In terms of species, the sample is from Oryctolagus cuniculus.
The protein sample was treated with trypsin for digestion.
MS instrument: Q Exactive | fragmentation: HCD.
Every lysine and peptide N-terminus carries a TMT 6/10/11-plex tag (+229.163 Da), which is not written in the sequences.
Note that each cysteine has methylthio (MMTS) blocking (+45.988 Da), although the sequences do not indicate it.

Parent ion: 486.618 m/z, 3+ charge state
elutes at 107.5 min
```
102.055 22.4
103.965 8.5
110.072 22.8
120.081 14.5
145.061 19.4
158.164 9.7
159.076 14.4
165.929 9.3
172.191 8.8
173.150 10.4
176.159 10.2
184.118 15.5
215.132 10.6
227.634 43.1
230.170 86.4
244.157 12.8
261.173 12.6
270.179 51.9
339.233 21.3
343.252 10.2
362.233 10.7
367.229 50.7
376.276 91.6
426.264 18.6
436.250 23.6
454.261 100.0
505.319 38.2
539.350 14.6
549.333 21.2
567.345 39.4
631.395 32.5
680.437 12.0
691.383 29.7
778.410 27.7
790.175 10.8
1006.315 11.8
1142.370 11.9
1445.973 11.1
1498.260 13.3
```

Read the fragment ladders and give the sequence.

Precursor at m/z 486.618 and 3+, hence neutral mass 1456.832 Da.

y ions: C-terminus first, starting mass water plus a proton (19.018):
y1 376.276: +357.258 = K(+229.16)
y2 505.319: +129.043 = E
y 691.383: +186.064 = maybe W, or A + D, or E + G; order not shown
y 778.410: +87.027 = S
MH+ exceeds the last y ion by 679.43, corresponding to an open gap

The b ions, taken from the N-terminus, build up from a proton (1.007):
b1 367.229: +366.222 = H with the terminal +229.16
b2 454.261: +87.032 = S
b3 567.345: +113.084 = L/I

Across the two ladders, b 567.345 to the complement of y 778.410: 113.09 = L/I

Partial sequence: HSLLS<186.064>EK. Any L could be I.

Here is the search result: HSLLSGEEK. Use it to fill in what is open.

GE accounts for the 186.064 gap (calc. 186.064).
Calculated mass 1456.829 Da; observed 1456.832 Da.

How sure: confident, 99%
Peak identities:
E immonium	102.055
H immonium	110.072
internal SG	145.061
b_1++	184.118
b_2++	227.634
cleaved tag	230.170
y_2-H2O++	244.157
a_1	339.233
b_1	367.229
y_1	376.276
a_2	426.264
b_2-H2O	436.250
b_2	454.261
y_2	505.319
a_3	539.350
b_3-H2O	549.333
b_3	567.345
y_4	691.383
y_5	778.410